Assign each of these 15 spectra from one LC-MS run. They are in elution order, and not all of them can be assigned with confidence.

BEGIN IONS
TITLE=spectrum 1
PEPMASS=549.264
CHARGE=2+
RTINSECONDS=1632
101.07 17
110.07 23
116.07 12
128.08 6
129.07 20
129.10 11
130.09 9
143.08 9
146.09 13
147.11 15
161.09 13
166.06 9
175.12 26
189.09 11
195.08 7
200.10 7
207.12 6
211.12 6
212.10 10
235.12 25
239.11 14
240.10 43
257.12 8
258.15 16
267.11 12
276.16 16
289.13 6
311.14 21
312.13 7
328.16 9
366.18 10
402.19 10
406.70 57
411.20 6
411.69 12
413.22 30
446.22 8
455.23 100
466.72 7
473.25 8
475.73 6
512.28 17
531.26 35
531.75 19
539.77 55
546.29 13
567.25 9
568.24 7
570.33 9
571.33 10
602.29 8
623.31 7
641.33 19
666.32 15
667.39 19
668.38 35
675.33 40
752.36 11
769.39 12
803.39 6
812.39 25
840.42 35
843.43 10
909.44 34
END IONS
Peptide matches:
1. EQAQEVHEK, high
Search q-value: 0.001
Residues the ladder does not order: E1-Q2
Matched peaks: 147.11 (y1), 276.16 (y2), 413.22 (y3), 512.28 (y4), 641.33 (y5), 769.39 (y6), 840.42 (y7), 411.69 (b7++), 129.10 (y1-H2O), 130.09 (y1-NH3), 258.15 (y2-H2O), 623.31 (y5-H2O), 752.36 (y6-NH3), 240.10 (b2-H2O), 311.14 (b3-H2O), 568.24 (b5-H2O), 328.16 (int. QAQ), 366.18 (int. EVH), 101.07 (immonium Q), 110.07 (immonium H)

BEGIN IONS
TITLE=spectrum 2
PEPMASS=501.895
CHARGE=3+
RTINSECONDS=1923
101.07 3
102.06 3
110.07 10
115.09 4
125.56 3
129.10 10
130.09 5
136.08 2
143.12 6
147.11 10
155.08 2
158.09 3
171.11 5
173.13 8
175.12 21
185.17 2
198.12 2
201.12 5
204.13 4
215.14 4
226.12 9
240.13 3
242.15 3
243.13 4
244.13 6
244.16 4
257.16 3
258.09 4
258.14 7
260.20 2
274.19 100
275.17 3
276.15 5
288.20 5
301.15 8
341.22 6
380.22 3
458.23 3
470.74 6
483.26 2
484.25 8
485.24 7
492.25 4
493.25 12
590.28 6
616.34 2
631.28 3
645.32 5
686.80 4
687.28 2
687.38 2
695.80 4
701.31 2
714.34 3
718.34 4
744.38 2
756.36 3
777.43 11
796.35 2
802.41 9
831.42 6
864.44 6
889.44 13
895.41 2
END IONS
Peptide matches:
1. IEN(+0.98)NHVQNYDEK, low
2. IENN(+0.98)HVQNYDEK, very low
The peaks do not settle the modification site.
Matched peaks (best match): 147.11 (y1), 276.15 (y2), 796.35 (y6), 895.41 (y7), 631.28 (y10++), 695.80 (y11++), 243.13 (b2), 129.10 (y1-H2O), 130.09 (y1-NH3), 258.14 (y2-H2O), 686.80 (y11-H2O++), 687.28 (y11-NH3++), 215.14 (a2), 101.07 (immonium Q), 102.06 (immonium E), 110.07 (immonium H), 136.08 (immonium Y)

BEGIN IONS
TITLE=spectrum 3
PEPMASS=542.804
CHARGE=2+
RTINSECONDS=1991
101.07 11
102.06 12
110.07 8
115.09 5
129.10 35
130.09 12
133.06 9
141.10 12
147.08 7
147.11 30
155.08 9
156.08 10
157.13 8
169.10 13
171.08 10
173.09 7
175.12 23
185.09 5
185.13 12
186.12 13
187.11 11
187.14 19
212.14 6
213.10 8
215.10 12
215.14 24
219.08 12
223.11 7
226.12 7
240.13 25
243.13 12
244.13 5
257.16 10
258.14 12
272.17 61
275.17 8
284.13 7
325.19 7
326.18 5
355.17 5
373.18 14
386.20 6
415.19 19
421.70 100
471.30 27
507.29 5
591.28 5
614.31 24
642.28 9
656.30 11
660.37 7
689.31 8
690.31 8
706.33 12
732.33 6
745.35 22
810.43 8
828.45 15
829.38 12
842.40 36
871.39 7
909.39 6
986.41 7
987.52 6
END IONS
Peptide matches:
1. AK(+57.02)ELDPVQK, medium
Matched peaks: 147.11 (y1), 275.17 (y2), 471.30 (y4), 828.45 (y7), 507.29 (y8++), 257.16 (b2), 386.20 (b3), 614.31 (b5), 810.43 (b7), 129.10 (y1-H2O), 130.09 (y1-NH3), 258.14 (y2-NH3), 240.13 (b2-NH3), 325.19 (int. PVQ), 101.07 (immonium Q), 102.06 (immonium E)

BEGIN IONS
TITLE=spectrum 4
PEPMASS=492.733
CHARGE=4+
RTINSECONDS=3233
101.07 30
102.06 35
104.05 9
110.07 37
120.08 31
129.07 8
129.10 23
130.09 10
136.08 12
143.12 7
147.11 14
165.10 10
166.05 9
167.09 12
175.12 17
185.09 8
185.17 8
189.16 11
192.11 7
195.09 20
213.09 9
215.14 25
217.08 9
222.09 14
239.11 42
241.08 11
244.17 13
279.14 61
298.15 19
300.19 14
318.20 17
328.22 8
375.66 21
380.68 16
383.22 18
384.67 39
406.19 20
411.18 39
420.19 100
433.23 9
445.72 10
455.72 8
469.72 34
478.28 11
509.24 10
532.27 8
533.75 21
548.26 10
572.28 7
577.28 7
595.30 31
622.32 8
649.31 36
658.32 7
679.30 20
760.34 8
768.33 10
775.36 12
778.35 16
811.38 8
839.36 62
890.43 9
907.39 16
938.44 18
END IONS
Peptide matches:
1. THPSHHLNFGMNPDHAR, low
Matched peaks: 175.12 (y1), 383.22 (y3), 192.11 (y3++), 595.30 (y5), 298.15 (y5++), 239.11 (b2), 679.30 (b6-H2O), 104.05 (immonium M), 110.07 (immonium H), 120.08 (immonium F)

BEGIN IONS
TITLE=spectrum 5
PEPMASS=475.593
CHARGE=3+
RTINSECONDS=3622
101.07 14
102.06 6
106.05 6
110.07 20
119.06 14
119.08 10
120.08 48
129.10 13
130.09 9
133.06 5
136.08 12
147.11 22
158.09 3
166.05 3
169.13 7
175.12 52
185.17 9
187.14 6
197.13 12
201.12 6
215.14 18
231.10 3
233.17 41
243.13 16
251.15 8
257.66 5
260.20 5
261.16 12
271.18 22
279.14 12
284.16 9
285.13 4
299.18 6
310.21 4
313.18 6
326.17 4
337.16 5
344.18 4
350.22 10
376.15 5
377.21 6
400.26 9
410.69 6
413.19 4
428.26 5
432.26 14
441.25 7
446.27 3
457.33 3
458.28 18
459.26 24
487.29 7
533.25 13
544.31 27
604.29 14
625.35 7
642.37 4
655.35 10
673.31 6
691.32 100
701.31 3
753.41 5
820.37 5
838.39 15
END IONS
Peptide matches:
1. VIHFQQQGSGPVK, high
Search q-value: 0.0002
Residues the ladder does not order: V1-H3, F4-Q5, G10-V12
Matched peaks: 147.11 (y1), 400.26 (y4), 487.29 (y5), 544.31 (y6), 350.22 (b3), 625.35 (b5), 313.18 (b5++), 753.41 (b6), 377.21 (b6++), 129.10 (y1-H2O), 130.09 (y1-NH3), 655.35 (y7-NH3), 533.25 (b10-NH3++), 185.17 (a2), 413.19 (int. HFQ), 101.07 (immonium Q), 110.07 (immonium H), 120.08 (immonium F)

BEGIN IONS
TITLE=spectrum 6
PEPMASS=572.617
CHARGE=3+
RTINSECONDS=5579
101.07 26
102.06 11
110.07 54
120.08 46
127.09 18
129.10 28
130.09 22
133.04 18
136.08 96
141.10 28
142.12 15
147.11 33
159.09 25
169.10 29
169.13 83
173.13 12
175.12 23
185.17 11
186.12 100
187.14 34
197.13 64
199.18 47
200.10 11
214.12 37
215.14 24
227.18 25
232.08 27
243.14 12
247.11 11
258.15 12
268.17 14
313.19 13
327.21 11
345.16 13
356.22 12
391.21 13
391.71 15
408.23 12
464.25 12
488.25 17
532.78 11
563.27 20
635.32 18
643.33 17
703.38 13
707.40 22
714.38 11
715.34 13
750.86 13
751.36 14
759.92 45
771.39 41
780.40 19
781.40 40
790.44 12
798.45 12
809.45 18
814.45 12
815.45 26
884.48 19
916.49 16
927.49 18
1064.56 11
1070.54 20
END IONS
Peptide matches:
1. ITAC(+57.02)AQGELGAALM(+15.99)HR with an M+1 precursor, high
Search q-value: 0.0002
Residues the ladder does not order: I1-T2, A5-Q6, G7-E8, A12-H15
Matched peaks: 175.12 (y1), 643.33 (y5), 714.38 (y6), 771.39 (y7), 884.48 (y8), 1070.54 (y10), 635.32 (y12++), 715.34 (y13++), 750.86 (y14++), 215.14 (b2), 707.40 (y7-CH4SO), 197.13 (b2-H2O), 268.17 (b3-H2O), 187.14 (a2), 200.10 (int. GAA), 313.19 (int. LGAA), 101.07 (immonium Q), 102.06 (immonium E), 110.07 (immonium H), 133.04 (immonium C(cam)), 751.36 (y14++ M+1)

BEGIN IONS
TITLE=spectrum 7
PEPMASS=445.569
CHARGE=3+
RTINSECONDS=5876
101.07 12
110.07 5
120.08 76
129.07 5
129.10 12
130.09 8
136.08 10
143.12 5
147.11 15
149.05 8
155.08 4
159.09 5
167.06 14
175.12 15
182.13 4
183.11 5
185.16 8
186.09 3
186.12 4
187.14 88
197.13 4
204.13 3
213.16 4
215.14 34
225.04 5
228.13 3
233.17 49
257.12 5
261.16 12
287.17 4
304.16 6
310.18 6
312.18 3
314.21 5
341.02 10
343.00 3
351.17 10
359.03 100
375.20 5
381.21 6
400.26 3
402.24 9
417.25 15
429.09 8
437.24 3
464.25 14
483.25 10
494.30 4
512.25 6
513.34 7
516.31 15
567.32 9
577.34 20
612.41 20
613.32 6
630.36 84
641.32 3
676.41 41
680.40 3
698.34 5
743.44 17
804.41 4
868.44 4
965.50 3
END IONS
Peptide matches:
1. AGQLPGLWAEHR, fairly high
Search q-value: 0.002
Residues the ladder does not order: A1-G2, G6-L7, A9-E10
Matched peaks: 175.12 (y1), 312.18 (y2), 512.25 (y4), 698.34 (y5), 868.44 (y7), 965.50 (y8), 483.25 (y8++), 129.07 (b2), 257.12 (b3), 101.07 (a2), 110.07 (immonium H), 159.09 (immonium W)

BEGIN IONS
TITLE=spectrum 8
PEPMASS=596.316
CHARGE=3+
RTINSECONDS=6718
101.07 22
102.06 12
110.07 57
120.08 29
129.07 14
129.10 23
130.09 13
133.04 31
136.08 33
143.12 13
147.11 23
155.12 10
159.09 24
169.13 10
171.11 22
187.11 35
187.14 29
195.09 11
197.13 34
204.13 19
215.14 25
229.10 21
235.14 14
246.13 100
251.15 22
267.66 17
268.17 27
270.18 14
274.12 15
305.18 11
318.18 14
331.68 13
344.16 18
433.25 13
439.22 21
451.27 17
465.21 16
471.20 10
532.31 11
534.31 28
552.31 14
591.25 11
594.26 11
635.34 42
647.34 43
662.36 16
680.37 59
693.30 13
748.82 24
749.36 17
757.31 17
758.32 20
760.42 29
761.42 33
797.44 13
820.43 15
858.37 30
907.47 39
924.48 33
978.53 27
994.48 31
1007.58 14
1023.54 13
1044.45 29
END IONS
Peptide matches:
1. HLSLTQLSSANPVYEK, high
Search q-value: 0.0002
Residues the ladder does not order: H1-L2, S3-L4, A10-N11, P12-V13, Y14-E15
Matched peaks: 147.11 (y1), 439.22 (y3), 635.34 (y5), 318.18 (y5++), 820.43 (y7), 994.48 (y9), 251.15 (b2), 451.27 (b4), 552.31 (b5), 680.37 (b6), 129.10 (y1-H2O), 130.09 (y1-NH3), 534.31 (b5-H2O), 267.66 (b5-H2O++), 662.36 (b6-H2O), 331.68 (b6-H2O++), 101.07 (immonium Q), 102.06 (immonium E), 110.07 (immonium H), 136.08 (immonium Y)

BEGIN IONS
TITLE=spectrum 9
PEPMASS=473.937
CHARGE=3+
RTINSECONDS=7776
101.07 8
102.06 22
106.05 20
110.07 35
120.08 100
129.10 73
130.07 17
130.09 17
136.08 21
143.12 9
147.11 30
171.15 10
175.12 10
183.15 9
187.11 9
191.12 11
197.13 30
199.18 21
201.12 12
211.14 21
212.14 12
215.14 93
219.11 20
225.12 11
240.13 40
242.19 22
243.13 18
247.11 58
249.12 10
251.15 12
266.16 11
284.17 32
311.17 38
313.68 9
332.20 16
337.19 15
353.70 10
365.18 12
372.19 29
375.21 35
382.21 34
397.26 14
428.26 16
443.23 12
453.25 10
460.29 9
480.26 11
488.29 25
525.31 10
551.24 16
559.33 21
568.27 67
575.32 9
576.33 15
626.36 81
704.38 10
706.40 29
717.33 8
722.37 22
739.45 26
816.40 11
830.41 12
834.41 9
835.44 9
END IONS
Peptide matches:
1. (+26.02)-VNAAADLITQIHK, fairly high
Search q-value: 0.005
Residues the ladder does not order: V1-N2
Matched peaks: 147.11 (y1), 284.17 (y2), 397.26 (y3), 525.31 (y4), 626.36 (y5), 313.68 (y5++), 739.45 (y6), 240.13 (b2), 311.17 (b3), 382.21 (b4), 453.25 (b5), 568.27 (b6), 129.10 (y1-H2O), 130.09 (y1-NH3), 266.16 (y2-H2O), 365.18 (b4-NH3), 551.24 (b6-NH3), 212.14 (a2), 480.26 (int. TQIH), 101.07 (immonium Q), 110.07 (immonium H)

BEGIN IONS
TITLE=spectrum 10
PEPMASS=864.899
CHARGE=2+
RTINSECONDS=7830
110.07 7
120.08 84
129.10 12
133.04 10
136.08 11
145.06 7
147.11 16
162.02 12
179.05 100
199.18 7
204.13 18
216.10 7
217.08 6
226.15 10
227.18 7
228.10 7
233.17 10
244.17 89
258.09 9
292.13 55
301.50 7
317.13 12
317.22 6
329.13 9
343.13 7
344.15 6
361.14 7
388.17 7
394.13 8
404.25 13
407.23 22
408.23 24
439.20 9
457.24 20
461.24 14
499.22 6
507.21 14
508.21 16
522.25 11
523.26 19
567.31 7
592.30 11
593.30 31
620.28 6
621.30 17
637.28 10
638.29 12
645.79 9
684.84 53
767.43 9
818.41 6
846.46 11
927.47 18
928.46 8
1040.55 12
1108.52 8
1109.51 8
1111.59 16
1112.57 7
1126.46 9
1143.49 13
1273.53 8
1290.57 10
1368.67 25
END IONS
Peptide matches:
1. GSTDPC(+57.02)ALC(+57.02)SLYSIGK, high
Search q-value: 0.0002
Residues the ladder does not order: G1-S2, T3-D4, P5-C6, S10-L11
Matched peaks: 147.11 (y1), 204.13 (y2), 317.22 (y3), 404.25 (y4), 567.31 (y5), 767.43 (y7), 927.47 (y8), 1040.55 (y9), 1111.59 (y10), 1368.67 (y12), 684.84 (y12++), 145.06 (b2), 361.14 (b4), 129.10 (y1-H2O), 228.10 (b3-H2O), 343.13 (b4-H2O), 329.13 (int. PC(+57.02)A), 133.04 (immonium C(cam)), 136.08 (immonium Y)

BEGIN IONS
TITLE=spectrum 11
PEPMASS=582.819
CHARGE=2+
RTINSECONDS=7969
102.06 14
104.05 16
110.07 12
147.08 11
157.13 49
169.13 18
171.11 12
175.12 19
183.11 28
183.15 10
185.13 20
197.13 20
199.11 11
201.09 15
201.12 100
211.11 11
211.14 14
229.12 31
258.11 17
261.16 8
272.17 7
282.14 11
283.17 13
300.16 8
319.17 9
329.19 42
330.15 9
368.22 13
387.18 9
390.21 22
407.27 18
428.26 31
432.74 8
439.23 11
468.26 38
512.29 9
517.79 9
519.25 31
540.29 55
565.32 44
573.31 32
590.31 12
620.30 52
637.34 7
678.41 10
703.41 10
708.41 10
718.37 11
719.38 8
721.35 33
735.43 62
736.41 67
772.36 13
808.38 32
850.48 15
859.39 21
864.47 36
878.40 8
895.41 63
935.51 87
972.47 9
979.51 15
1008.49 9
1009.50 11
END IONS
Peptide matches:
1. AIEFLSLENK with an M+1 precursor, medium
Matched peaks: 261.16 (y2), 590.31 (y5), 703.41 (y6), 850.48 (y7), 979.51 (y8), 185.13 (b2), 157.13 (a2), 573.31 (prec-H2O++), 102.06 (immonium E)

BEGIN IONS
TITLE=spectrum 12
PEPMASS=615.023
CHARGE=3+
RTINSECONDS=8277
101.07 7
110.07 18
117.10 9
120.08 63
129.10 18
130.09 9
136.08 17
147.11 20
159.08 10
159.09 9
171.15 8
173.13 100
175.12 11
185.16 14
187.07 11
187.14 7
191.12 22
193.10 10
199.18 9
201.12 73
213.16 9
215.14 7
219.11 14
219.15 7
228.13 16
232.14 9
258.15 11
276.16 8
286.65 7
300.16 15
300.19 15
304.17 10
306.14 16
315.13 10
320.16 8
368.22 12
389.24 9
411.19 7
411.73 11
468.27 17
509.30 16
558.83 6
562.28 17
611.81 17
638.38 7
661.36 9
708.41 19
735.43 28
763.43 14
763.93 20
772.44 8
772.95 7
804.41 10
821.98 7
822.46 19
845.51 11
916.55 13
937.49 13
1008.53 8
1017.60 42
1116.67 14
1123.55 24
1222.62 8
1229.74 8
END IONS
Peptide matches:
1. SLVQGELVTASK(+57.02)AIIEK, medium
Matched peaks: 147.11 (y1), 276.16 (y2), 389.24 (y3), 845.51 (y7), 916.55 (y8), 1017.60 (y9), 509.30 (y9++), 1116.67 (y10), 558.83 (y10++), 1229.74 (y11), 708.41 (y13++), 772.44 (y14++), 821.98 (y15++), 201.12 (b2), 300.19 (b3), 129.10 (y1-H2O), 130.09 (y1-NH3), 258.15 (y2-H2O), 763.43 (y14-H2O++), 763.93 (y14-NH3++), 173.13 (a2), 159.08 (int. AS), 185.16 (int. LV-CO), 187.07 (int. GE), 213.16 (int. LV), 228.13 (int. VQ), 300.16 (int. GEL), 315.13 (int. QGE), 101.07 (immonium Q)

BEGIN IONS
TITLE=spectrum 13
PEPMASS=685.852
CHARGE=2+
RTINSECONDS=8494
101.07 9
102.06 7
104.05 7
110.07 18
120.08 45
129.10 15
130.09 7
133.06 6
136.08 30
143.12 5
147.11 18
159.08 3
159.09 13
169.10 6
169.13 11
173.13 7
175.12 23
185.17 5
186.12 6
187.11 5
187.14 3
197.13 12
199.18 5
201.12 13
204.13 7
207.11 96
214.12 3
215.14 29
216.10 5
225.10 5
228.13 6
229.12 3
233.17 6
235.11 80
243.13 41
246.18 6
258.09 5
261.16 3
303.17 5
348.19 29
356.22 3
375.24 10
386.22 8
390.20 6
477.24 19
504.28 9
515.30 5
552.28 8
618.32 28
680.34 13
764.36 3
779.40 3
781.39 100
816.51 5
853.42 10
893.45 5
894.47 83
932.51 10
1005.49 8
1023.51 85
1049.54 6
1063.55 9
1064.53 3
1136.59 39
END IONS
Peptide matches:
1. SFLEIYNESLR, high
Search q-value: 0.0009
Residues the ladder does not order: S1-F2, S9-L10
Matched peaks: 175.12 (y1), 375.24 (y3), 504.28 (y4), 618.32 (y5), 781.39 (y6), 894.47 (y7), 1023.51 (y8), 1136.59 (y9), 235.11 (b2), 348.19 (b3), 477.24 (b4), 764.36 (y6-NH3), 207.11 (a2), 173.13 (int. SL-CO), 201.12 (int. SL), 215.14 (int. LE-CO), 233.17 (int. FL-CO), 243.13 (int. LE), 261.16 (int. FL), 356.22 (int. LEI), 390.20 (int. FLE), 102.06 (immonium E), 120.08 (immonium F), 136.08 (immonium Y)

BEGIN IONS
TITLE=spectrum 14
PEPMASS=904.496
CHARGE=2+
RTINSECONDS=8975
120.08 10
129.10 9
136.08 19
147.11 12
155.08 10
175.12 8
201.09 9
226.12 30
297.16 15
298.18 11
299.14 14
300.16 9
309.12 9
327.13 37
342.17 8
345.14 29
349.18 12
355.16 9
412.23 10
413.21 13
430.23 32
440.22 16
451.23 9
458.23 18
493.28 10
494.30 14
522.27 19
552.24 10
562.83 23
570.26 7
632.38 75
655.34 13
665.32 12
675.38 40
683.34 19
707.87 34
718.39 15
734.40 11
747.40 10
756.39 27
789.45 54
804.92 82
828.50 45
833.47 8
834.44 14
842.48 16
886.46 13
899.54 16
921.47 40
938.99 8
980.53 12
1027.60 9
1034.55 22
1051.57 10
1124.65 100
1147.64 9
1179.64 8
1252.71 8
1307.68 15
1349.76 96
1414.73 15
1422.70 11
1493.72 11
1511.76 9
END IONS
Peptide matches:
1. EGSALPGAPGAAPVPGFLAK with an M+1 precursor, fairly high
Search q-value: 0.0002
Residues the ladder does not order: E1-A4, G7-A8, G10-A11, P13-V14, P15-A19
Matched peaks: 147.11 (y1), 632.38 (y6), 828.50 (y8), 899.54 (y9), 1027.60 (y11), 1124.65 (y12), 562.83 (y12++), 1252.71 (y14), 1349.76 (y15), 675.38 (y15++), 345.14 (b4), 458.23 (b5), 683.34 (b8), 129.10 (y1-H2O), 327.13 (b4-H2O), 440.22 (b5-H2O), 665.32 (b8-H2O), 430.23 (a5), 655.34 (a8), 155.08 (int. PG), 226.12 (int. PGA), 297.16 (int. APGA), 451.23 (int. PGAPGA), 493.28 (int. PGAAPV), 120.08 (immonium F)

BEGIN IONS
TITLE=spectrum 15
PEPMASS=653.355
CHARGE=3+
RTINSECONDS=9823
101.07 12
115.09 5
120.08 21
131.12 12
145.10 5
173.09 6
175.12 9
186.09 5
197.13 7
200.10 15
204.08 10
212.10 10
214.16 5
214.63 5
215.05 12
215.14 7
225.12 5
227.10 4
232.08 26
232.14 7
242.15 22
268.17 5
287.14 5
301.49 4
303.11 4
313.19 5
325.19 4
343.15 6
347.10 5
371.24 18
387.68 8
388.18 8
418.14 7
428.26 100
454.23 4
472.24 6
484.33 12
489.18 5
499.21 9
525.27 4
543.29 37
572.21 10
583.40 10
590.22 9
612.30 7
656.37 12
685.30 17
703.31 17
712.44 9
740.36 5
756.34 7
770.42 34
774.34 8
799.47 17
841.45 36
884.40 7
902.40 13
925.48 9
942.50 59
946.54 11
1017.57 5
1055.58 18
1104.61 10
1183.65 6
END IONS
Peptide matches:
1. LQPESGQISAFSEVLPVR with an M+1 precursor, high
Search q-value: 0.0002
Residues the ladder does not order: L1-Q2, P3-G6, E13-V14, P16-V17
Matched peaks: 175.12 (y1), 371.24 (y3), 484.33 (y4), 712.44 (y6), 799.47 (y7), 946.54 (y8), 1017.57 (y9), 1104.61 (y10), 242.15 (b2), 612.30 (b6), 740.36 (b7), 225.12 (b2-NH3), 214.16 (a2), 499.21 (int. PESGQ), 101.07 (immonium Q), 120.08 (immonium F)

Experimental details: The sample: organism: Gallus gallus; fraction: high-pH fraction 7. The digestion used trypsin. Tandem mass spectra were obtained on Q Exactive by means of HCD fragmentation.